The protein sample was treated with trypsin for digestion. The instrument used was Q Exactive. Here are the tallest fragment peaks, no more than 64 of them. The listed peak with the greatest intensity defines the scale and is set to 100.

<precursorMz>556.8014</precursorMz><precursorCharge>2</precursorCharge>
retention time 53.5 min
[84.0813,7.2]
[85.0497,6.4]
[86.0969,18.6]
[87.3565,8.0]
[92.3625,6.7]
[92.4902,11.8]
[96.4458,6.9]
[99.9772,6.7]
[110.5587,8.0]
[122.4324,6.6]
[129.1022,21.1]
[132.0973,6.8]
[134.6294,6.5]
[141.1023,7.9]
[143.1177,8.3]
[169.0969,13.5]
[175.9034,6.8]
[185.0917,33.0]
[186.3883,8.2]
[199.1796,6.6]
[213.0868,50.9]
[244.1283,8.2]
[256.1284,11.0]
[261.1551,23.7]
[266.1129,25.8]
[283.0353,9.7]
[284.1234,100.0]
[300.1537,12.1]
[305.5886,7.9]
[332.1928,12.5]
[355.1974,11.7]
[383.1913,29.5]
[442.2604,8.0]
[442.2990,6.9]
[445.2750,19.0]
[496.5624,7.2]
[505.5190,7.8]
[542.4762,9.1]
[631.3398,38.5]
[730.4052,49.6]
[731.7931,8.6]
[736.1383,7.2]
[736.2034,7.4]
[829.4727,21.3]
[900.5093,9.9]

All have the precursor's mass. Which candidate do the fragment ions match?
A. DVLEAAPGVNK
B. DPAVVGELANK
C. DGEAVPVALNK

Option B, DPAVVGELANK.

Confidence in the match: very strong, 99%
Assigned peaks: 261.16 -> y2, 332.19 -> y3, 445.28 -> y4, 631.34 -> y6, 730.41 -> y7, 829.47 -> y8, 900.51 -> y9, 213.09 -> b2, 284.12 -> b3, 383.19 -> b4, 129.10 -> y1-18, 244.13 -> y2-17, 266.11 -> b3-18, 185.09 -> a2, 256.13 -> a3, 355.20 -> a4, 141.10 -> int PA-28, 169.10 -> int PA, 300.15 -> int GEL, 84.08 -> imm. K-17, 86.10 -> imm. L/I